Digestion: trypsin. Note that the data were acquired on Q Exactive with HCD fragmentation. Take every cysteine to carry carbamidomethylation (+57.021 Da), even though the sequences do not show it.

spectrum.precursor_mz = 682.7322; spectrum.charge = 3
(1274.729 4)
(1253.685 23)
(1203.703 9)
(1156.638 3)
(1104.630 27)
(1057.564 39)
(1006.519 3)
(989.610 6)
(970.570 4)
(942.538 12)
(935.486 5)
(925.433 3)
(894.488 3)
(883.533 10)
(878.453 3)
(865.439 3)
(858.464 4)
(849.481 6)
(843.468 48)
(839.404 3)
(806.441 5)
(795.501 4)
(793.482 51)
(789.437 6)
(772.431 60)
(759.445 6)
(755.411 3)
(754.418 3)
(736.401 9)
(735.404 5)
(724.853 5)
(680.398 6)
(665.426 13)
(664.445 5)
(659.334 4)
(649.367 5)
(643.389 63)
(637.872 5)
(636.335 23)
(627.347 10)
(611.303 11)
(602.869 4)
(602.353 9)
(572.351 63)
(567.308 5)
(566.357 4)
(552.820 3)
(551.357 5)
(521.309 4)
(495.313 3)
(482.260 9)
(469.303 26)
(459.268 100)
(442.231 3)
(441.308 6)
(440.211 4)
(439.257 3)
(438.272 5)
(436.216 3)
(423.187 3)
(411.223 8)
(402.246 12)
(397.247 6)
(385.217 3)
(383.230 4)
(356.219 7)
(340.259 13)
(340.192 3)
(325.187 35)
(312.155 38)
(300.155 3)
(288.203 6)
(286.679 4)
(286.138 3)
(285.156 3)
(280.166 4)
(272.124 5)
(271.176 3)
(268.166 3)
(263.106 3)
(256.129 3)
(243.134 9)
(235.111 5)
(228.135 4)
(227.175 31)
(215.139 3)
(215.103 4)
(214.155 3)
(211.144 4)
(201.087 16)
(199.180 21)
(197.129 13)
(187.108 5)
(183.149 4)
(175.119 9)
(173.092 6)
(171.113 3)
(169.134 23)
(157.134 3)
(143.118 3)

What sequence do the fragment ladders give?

The precursor is at m/z 682.7322, its charge is 3+, and its neutral mass is 2045.175 Da.

We read the y series from the C-terminus, starting from water plus a proton (19.018):
y1 175.119: +156.101 = R
y2 288.203: +113.084 = L/I
y3 402.246: +114.043 = N
y4 459.268: +57.022 = G
y5 572.351: +113.083 = L/I
y6 643.389: +71.038 = A
y7 772.431: +129.042 = E
y8 843.468: +71.037 = A
y9 942.538: +99.070 = V
y10 1057.564: +115.026 = D
y11 1156.638: +99.074 = V
y12 1253.685: +97.047 = P
Subtracting the last y ion from MH+: 792.50 = a gap (residues unknown)

b series, read from the N-terminus, starting from a proton (1.007):
b2 227.175: +226.168 = maybe L/I + L/I
b3 340.259: +113.084 = L/I
b4 469.303: +129.044 = E
b5 566.357: +97.054 = P
b6 665.426: +99.069 = V
b7 793.482: +128.056 = Q
b9 989.610: +196.128 = a gap (could be P + V, in either order)
b10 1104.630: +115.020 = D
b11 1203.703: +99.073 = V
b12 1274.729: +71.026 = A

These steps get as far as <gap 226.168>LEPVQPVDVAEALGNLR, leaving the gaps open. Read L as L or I.

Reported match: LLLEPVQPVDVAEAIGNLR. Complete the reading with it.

LL accounts for the 226.168 gap (calc. 226.168).
Total: 2045.152 Da calculated, 2045.175 Da from the precursor.

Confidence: 90%
Ions assigned:
| m/z | ion |
|---|---|
| 175.119 | y1 |
| 288.203 | y2 |
| 402.246 | y3 |
| 459.268 | y4 |
| 572.351 | y5 |
| 286.679 | y5(2+) |
| 643.389 | y6 |
| 772.431 | y7 |
| 843.468 | y8 |
| 942.538 | y9 |
| 1057.564 | y10 |
| 1156.638 | y11 |
| 1253.685 | y12 |
| 627.347 | y12(2+) |
| 789.437 | y15(2+) |
| 227.175 | b2 |
| 340.259 | b3 |
| 469.303 | b4 |
| 566.357 | b5 |
| 665.426 | b6 |
| 793.482 | b7 |
| 989.610 | b9 |
| 1104.630 | b10 |
| 1203.703 | b11 |
| 1274.729 | b12 |
| 271.176 | y2-17 |
| 385.217 | y3-17 |
| 754.418 | y7-18 |
| 755.411 | y7-17 |
| 199.180 | a2 |
| 441.308 | a4 |
| 143.118 | int. VA-28 |
| 169.134 | int. PV-28 |
| 171.113 | int. VA |
| 173.092 | int. AE-28 |
| 187.108 | int. VD-28 |
| 197.129 | int. PV |
| 201.087 | int. AE |
| 215.103 | int. VD |
| 215.139 | int. LE-28 |
| 228.135 | int. VQ |
| 243.134 | int. LE |
| 272.124 | int. AEA |
| 285.156 | int. IGN |
| 286.138 | int. DVA |
| 300.155 | int. VAE |
| 312.155 | int. PVD |
| 325.187 | int. PVQ |
| 356.219 | int. LLE |
| 411.223 | int. PVDV |
| 439.257 | int. LEPV |
| 440.211 | int. QPVD |
| 482.260 | int. PVDVA |
| 521.309 | int. PVQPV |
| 611.303 | int. PVDVAE |
| 636.335 | int. PVQPVD |